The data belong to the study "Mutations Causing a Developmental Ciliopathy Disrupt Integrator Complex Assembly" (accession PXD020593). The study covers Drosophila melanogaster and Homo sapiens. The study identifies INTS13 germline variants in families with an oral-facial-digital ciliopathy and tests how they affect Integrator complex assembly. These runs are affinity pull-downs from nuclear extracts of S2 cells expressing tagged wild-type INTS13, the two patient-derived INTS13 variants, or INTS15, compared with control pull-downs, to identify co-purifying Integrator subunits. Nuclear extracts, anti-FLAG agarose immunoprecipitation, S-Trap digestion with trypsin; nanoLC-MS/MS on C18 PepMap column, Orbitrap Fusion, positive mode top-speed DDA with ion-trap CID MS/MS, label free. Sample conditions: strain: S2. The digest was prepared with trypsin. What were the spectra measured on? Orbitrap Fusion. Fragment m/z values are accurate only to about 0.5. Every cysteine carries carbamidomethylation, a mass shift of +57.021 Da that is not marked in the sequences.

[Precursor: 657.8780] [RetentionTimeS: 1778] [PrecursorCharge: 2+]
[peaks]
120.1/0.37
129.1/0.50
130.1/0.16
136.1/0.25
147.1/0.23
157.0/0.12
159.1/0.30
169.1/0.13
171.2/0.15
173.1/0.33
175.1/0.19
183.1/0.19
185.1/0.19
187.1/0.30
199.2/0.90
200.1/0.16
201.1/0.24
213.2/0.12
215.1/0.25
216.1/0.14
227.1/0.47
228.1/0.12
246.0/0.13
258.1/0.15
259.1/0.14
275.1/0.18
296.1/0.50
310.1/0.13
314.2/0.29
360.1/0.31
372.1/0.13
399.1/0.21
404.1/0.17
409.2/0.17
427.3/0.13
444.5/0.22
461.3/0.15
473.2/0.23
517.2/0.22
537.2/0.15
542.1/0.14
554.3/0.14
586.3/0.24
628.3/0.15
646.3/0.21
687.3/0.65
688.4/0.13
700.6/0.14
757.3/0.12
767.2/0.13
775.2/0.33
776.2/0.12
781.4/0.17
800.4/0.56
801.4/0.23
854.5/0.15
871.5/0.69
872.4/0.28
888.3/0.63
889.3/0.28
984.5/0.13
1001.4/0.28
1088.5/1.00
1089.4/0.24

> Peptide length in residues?
11 amino acid residues.

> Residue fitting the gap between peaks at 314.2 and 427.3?
The two peaks differ by 113.1; this matches leucine or isoleucine (L/I), residue mass 113.1.

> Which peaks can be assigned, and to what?
129.1 (y1-H2O), 147.1 (y1), 199.2 (a2), 227.1 (b2), 258.1 (y2-NH3), 275.1 (y2), 296.1 (b3-H2O), 314.2 (b3), 404.1 (y3), 409.2 (b4-H2O), 427.3 (b4), 517.2 (y4), 628.3 (y5-H2O), 646.3 (y5), 757.3 (y6-H2O), 775.2 (y6), 776.2 (y6 M+1), 888.3 (y7), 889.3 (y7 M+1), 1001.4 (y8), 1088.5 (y9), 1089.4 (y9 M+1)

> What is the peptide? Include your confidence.
LLSIIEEIEQK
How sure: very strong, 99%

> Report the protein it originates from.
Retinoblastoma family protein (Rbf, Q24472, Drosophila melanogaster), residues 412 to 422.

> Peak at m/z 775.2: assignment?
Peak m/z 775.2 -> y6: the last 6 residues (EEIEQK), charge 1+.